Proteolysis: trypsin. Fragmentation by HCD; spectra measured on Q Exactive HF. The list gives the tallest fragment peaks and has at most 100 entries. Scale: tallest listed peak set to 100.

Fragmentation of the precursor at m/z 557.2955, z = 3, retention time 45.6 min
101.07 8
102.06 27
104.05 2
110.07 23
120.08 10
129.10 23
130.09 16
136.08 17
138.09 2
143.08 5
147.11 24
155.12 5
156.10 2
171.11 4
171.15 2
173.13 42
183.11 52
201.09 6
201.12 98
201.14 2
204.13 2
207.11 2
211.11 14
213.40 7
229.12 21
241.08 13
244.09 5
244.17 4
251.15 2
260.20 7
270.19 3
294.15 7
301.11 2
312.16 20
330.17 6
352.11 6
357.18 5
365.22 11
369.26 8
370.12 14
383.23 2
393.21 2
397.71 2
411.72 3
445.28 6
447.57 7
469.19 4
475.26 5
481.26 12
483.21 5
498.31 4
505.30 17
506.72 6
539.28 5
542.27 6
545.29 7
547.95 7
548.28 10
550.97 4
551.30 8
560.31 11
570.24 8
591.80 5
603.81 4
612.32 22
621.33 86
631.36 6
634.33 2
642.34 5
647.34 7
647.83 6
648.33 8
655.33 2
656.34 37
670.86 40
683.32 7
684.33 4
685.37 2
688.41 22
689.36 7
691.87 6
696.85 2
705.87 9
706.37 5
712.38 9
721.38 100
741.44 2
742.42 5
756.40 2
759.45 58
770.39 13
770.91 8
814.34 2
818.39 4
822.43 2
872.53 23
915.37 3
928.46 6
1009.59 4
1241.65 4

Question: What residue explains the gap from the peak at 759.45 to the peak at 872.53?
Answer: The gap is 113.08, which matches leucine or isoleucine (L/I), residue mass 113.08.

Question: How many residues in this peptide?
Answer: A total of 15 residues.

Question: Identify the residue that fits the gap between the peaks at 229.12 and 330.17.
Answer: The separation is 101.05, consistent with threonine (T) at residue mass 101.05.

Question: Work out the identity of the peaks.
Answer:
ion	m/z
y13^2	721.38
a2	201.12
y11^2	621.33
y7	759.45
y12^2	670.86
a1	102.06
y1	147.11
imm(H)	110.07
y8	872.53
y1-H2O	129.10
y11-H2O^2	612.32
y6	688.41
b2	229.12
b3-H2O	312.16
y9^2	505.30
y1-NH3	130.09
b2-H2O	211.11
internal-ECH	370.12
internal-CH	241.08
y13^3	481.26
y13-H2O^2	712.38
y12^3	447.57
y2	260.20
internal-ECH-H2O	352.11
b3	330.17
y7-NH3	742.42
y9	1009.59
internal-VECH	469.19
y11	1241.65
y7-H2O	741.44
internal-HI	251.15

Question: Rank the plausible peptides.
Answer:
  EVTVECHIAGTRNLK [0.99]